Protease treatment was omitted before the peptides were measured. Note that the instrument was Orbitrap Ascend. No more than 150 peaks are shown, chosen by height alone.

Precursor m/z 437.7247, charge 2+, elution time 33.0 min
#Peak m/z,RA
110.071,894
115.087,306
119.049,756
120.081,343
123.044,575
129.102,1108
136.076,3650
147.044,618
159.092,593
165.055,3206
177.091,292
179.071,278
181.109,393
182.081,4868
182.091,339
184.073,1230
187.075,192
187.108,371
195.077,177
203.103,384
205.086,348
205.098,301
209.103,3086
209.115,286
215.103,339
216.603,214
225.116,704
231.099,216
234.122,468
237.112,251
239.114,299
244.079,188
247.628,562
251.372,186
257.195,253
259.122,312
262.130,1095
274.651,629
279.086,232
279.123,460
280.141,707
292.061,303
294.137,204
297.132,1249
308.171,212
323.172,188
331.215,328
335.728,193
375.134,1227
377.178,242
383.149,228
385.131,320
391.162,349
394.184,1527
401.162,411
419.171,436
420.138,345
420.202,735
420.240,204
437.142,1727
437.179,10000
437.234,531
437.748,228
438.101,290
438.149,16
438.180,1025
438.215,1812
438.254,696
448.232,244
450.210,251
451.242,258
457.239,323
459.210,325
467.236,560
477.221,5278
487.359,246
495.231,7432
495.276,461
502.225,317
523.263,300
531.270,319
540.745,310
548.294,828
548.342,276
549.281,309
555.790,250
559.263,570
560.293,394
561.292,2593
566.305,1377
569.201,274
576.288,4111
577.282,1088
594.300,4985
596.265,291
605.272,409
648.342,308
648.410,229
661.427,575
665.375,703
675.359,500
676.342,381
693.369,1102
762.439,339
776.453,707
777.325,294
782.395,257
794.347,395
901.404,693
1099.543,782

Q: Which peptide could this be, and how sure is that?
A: HAANTVVY 99%

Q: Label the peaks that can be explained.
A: 495.231 b5, 477.221 b5-H2O, 594.300 b6, 182.081 y1, 576.288 b6-H2O, 136.076 Y immonium, 209.103 b2, 394.184 b4, 566.305 a6, 693.369 b7, 262.130 b3-H2O, 110.071 H immonium, 280.141 b3, 665.375 a7, 467.236 a5, 675.359 b7-H2O, 181.109 a2, 676.342 b7-NH3, 239.114 b5-H2O^2

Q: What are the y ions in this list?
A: y1.

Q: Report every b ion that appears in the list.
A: b2, b3, b4, b5, b6 and b7.